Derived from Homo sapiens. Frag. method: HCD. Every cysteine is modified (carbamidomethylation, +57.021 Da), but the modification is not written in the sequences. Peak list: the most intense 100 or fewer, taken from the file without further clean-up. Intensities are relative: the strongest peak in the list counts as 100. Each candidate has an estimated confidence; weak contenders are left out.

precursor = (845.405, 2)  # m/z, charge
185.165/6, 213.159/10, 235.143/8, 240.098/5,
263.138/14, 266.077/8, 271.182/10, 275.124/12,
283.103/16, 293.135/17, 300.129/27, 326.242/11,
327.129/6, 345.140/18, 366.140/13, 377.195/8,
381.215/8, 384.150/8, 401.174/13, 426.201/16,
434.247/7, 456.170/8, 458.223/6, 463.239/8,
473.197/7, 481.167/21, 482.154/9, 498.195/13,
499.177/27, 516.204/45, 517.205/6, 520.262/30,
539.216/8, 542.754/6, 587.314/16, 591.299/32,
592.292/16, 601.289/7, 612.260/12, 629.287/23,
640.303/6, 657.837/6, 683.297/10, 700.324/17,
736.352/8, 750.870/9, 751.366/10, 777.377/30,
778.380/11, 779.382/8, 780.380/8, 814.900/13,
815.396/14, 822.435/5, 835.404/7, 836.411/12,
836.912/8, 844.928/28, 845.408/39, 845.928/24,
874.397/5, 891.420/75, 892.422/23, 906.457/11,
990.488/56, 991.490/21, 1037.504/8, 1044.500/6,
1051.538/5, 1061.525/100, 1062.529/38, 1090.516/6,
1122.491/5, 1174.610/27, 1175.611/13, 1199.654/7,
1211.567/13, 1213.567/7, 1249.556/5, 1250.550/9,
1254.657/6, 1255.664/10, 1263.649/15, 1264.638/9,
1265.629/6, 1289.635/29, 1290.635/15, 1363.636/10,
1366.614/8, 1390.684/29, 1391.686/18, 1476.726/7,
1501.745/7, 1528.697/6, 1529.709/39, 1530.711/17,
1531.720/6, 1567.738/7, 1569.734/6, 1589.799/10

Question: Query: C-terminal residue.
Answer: H, histidine.

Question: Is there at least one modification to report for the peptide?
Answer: Yes: carbamylation on the N-terminus.

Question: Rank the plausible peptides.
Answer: (carb)-QQTDIAVNWAGGLHH
Estimated confidence: very strong

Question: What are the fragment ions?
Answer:
| m/z | ion |
|---|---|
| 293.135 | y2 |
| 463.239 | y4 |
| 520.262 | y5 |
| 591.299 | y6 |
| 777.377 | y7 |
| 891.420 | y8 |
| 990.488 | y9 |
| 1061.525 | y10 |
| 1174.610 | y11 |
| 1289.635 | y12 |
| 1390.684 | y13 |
| 300.129 | b2 |
| 401.174 | b3 |
| 516.204 | b4 |
| 629.287 | b5 |
| 700.324 | b6 |
| 275.124 | y2-H2O |
| 874.397 | y8-NH3 |
| 1044.500 | y10-NH3 |
| 750.870 | y14-H2O^2+ |
| 751.366 | y14-NH3^2+ |
| 283.103 | b2-NH3 |
| 384.150 | b3-NH3 |
| 498.195 | b4-H2O |
| 499.177 | b4-NH3 |
| 612.260 | b5-NH3 |
| 683.297 | b6-NH3 |
| 601.289 | a5 |
| 845.408 | p^2+ |
| 327.129 | QTD-H2O internal |
| 345.140 | QTD internal |
| 458.223 | QTDI internal |
| 517.205 | b4 isotope |
| 778.380 | y7 isotope |
| 779.382 | y7 2nd isotope |
| 780.380 | y7 3rd isotope |
| 892.422 | y8 isotope |
| 991.490 | y9 isotope |
| 1062.529 | y10 isotope |
| 1175.611 | y11 isotope |
| 1290.635 | y12 isotope |
| 1391.686 | y13 isotope |

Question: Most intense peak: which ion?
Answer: The peak at m/z 1061.525 belongs to y10, i.e. the last 10 residues (AVNWAGGLHH), charge 1+.

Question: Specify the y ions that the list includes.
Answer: y2, y4, y5, y6, y7, y8, y9, y10, y11, y12 and y13.